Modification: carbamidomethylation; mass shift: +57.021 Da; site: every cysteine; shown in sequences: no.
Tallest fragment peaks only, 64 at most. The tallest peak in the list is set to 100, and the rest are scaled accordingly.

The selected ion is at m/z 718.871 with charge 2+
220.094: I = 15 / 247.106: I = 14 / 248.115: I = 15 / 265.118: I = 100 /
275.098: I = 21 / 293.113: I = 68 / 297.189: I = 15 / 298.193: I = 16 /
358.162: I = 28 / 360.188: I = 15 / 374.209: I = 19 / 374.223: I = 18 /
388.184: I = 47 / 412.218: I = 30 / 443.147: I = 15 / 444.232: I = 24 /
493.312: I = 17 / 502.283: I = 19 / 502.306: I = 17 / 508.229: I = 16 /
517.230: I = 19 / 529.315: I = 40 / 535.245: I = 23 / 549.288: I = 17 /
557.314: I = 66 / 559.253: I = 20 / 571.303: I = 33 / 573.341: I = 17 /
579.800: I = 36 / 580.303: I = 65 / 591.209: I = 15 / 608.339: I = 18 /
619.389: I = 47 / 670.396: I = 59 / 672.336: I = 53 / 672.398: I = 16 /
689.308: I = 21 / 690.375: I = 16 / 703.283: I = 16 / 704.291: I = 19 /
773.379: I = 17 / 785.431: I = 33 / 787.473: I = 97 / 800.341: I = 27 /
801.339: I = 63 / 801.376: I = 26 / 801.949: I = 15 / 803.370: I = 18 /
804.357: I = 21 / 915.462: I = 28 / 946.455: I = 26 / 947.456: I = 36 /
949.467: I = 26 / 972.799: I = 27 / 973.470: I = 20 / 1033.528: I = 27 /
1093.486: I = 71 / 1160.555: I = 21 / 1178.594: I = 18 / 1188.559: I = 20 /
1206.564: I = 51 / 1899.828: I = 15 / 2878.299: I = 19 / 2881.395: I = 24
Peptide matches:
1. EYIEDPAKM[Oxidation]LLV (99%)
Chemical formula: C65H105N13O21S | Calculated monoisotopic mass: 1435.7269 Da | Intensity explained: 45% | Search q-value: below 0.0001 | Protein match: Probable dihydrolipoyllysine-residue succinyltransferase component of 2-oxoglutarate dehydrogenase complex, mitochondrial (kgd2, O94681) | Position in protein: 441-452 | Precursor neutral mass: 1435.727 Da | Residues whose order the peaks leave open: E1-Y2, I3-E4, P6-A7, L11-V12
Ion assignments:
- 265.118: a(2)
- 275.098: b(2)-H2O
- 293.113: b(2)
- 297.189: internal PAK
- 358.162: internal IED
- 374.209: internal M[Oxidation]LL
- 388.184: b(3)-H2O
- 412.218: internal DPAK
- 502.306: internal KM[Oxidation]LL
- 517.230: b(4)-H2O
- 535.245: b(4)
- 557.314: internal PAKM[Oxidation]L
- 619.389: y(5)
- 670.396: internal PAKM[Oxidation]LL
- 787.473: y(7)
- 800.341: b(7)-H2O
- 946.455: b(8)
- 1093.486: b(9)
- 1188.559: b(10)-H2O
- 1206.564: b(10)

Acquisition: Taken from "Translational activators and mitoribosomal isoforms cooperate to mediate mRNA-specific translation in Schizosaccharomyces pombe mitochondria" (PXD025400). The sample originates from Schizosaccharomyces pombe 927. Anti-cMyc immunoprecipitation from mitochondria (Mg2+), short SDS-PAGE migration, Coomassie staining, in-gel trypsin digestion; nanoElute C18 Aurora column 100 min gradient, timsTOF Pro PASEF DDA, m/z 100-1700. The sample: material: mitochondria; extract: anti-cMyc immunoprecipitate. Digest: trypsin. Acquired on timsTOF Pro.